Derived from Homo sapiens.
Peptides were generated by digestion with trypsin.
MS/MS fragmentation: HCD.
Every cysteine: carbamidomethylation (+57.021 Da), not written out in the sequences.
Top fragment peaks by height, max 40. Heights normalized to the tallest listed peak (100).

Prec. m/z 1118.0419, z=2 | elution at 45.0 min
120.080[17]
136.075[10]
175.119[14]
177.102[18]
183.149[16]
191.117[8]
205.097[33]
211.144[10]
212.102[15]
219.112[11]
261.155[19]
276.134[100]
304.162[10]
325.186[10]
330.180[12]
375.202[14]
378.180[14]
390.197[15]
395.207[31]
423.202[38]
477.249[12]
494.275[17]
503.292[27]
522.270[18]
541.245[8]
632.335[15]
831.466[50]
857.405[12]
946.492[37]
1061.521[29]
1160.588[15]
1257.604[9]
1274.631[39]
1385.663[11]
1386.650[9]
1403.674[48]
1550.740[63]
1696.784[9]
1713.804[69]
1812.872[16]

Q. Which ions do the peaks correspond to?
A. 175.119 is y1 +R, 304.162 is y2 +E, 503.292 is y4 +AK, 632.335 is y5 +E, 831.466 is y7 +AK, 946.492 is y8 +D, 1061.521 is y9 +D, 1160.588 is y10 +V, 1274.631 is y11 +N, 1403.674 is y12 +E, 1550.740 is y13 +F, 1713.804 is y14 +Y, 857.405 is y14^2, 1812.872 is y15 +V, 205.097 is b2 +GF, 276.134 is b3 +A, 423.202 is b4 +F, 522.270 is b5 +V, 1257.604 is y11-NH3, 1385.663 is y12-H2O, 1386.650 is y12-NH3, 1696.784 is y14-NH3, 177.102 is a2, 395.207 is a4, 494.275 is a5, 191.117 is int. FA-CO, 219.112 is int. FA, 120.080 is imm. F, 136.075 is imm. Y

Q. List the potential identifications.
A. GFAFVYFENVDDAKEAKER
Confidence: 0.99